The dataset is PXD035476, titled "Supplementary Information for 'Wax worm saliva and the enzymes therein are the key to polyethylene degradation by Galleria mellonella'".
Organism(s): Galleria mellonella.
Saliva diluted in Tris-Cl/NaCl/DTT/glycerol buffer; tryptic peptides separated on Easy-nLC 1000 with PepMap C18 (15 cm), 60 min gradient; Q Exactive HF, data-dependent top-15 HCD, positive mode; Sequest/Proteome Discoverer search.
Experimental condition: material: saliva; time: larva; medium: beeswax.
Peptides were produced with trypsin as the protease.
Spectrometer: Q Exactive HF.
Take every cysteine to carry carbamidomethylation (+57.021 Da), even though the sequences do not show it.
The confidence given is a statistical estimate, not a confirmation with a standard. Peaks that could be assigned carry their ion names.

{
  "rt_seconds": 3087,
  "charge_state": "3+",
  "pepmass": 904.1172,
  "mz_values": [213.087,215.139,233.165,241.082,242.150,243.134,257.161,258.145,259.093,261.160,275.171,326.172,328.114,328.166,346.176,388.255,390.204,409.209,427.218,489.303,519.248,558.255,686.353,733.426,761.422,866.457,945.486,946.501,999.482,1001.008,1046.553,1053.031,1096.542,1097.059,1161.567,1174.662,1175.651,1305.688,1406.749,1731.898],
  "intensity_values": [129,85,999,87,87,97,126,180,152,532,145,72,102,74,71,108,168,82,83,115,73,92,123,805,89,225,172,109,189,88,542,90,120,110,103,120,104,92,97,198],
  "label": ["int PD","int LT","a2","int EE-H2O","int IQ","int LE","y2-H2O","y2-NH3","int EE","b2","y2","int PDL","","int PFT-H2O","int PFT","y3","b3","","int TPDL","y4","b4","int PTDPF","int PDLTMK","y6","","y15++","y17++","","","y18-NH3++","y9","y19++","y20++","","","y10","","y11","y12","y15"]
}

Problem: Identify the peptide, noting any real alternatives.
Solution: FLEESSQGTPDLTMKPTDPFTIQK
Chance of being right: 99%
Other candidates: none

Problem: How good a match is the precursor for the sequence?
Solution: Against the calculated m/z of 904.1142, the error is +3.3 ppm.